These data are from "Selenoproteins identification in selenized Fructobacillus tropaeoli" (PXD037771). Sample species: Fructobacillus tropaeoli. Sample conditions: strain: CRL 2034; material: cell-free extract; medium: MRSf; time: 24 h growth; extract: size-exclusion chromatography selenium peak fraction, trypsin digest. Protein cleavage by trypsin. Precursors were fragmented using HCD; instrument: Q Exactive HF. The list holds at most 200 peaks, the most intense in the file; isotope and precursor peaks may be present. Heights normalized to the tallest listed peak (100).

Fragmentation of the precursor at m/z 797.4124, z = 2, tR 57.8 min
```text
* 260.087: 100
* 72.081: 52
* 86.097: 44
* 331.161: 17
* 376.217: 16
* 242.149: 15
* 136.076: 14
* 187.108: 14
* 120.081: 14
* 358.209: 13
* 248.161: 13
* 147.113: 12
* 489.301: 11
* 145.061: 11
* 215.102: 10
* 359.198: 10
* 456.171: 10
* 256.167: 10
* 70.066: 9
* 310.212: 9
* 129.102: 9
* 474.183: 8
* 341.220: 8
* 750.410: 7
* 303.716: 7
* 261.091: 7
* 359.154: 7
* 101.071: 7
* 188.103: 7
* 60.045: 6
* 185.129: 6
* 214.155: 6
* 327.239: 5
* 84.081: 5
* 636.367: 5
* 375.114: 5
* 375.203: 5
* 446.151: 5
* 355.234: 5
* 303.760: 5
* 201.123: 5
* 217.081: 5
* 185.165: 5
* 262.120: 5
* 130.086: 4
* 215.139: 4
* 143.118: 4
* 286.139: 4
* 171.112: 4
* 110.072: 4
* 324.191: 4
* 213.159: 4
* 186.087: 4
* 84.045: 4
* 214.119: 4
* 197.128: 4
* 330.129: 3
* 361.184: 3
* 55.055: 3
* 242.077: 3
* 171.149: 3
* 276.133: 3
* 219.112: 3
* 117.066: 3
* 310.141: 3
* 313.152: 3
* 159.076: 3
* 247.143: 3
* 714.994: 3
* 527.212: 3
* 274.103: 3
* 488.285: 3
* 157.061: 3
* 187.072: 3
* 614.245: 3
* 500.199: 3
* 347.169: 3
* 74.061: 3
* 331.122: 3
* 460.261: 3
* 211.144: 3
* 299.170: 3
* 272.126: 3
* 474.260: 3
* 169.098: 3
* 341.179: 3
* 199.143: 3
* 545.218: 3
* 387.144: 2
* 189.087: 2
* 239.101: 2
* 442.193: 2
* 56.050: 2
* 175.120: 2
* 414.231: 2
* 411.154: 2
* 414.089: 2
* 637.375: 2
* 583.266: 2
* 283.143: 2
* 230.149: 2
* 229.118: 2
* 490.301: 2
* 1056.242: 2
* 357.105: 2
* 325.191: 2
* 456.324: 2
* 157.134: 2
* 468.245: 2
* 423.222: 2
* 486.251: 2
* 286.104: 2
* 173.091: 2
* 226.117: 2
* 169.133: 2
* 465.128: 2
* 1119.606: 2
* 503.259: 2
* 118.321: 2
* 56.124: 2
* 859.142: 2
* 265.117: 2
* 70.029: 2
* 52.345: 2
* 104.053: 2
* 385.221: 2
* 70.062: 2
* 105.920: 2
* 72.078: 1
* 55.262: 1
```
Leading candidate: SGDVDASLVNFIQTK
Chance of being right: 99%
Next best: none
Elemental formula: C69H112N18O25 | Explained intensity: 66% | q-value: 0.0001 | Source protein: Acetate kinase (ackA, A0A3F3GYV1) | Location: 256-270 | Taxon: Fructobacillus tropaeoli | Order not fixed by the main ion series: S1-G2, S7-V9
Peak assignments:
147.113 → y1 +K
248.161 → y2 +T
376.217 → y3 +Q
489.301 → y4 +I
636.367 → y5 +F
750.410 → y6 +N
145.061 → b2 +SG
260.087 → b3 +D
359.154 → b4 +V
474.183 → b5 +D
545.218 → b6 +A
129.102 → y1-18
130.086 → y1-17
230.149 → y2-18
358.209 → y3-18
359.198 → y3-17
242.077 → b3-18
456.171 → b5-18
527.212 → b6-18
614.245 → b7-18
60.045 → a1
117.066 → a2
331.161 → a4
159.076 → int(AS)
185.165 → int(LV-28)
187.072 → int(DA)
187.108 → int(DV-28)
201.123 → int(SL)
213.159 → int(LV)
214.119 → int(VN)
214.155 → int(IQ-28)
215.102 → int(DV)
242.149 → int(IQ)
262.120 → int(NF)
274.103 → int(DAS)
286.139 → int(VDA)
330.129 → int(DVD)
361.184 → int(VNF)
375.203 → int(NFI)
414.231 → int(SLVN)
503.259 → int(NFIQ)
72.081 → Imm-V
74.061 → Imm-T
84.045 → Imm-Q-17
84.081 → Imm-K-17
86.097 → Imm-L/I
101.071 → Imm-Q
120.081 → Imm-F
261.091 → b3 M+1
490.301 → y4 M+1
637.375 → y5 M+1